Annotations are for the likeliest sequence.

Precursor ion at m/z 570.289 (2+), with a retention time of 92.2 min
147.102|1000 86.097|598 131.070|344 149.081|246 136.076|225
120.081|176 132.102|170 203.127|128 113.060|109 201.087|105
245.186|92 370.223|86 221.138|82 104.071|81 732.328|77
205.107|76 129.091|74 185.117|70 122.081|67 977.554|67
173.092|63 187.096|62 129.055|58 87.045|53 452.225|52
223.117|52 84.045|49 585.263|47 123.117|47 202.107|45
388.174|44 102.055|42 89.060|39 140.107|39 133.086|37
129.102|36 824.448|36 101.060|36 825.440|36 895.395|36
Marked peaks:
84.045	imm E-18
86.097	imm L/I
102.055	imm E
120.081	imm F
132.102	y1
136.076	imm Y
173.092	a2
201.087	b2
245.186	y2
585.263	b5
732.328	b6
895.395	b7
Top hit: AEQQQFYLL [99%]
Explained intensity: 35% | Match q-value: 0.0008 | Precursor neutral mass: 1138.563 Da | Residues whose order the peaks leave open: A1-E2

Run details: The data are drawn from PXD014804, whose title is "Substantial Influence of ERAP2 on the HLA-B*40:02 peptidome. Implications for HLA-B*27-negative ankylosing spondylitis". Source species: Homo sapiens. Recorded for this sample: strain: HMy2.C1R transfected with HLA-B*40:02; material: B lymphoblastoid cells; extract: HLA class I-bound peptides (W6/32 immunoaffinity, acid elution). The analysis was done without digesting the sample with a protease. Instrument: Q Exactive; fragmentation: HCD.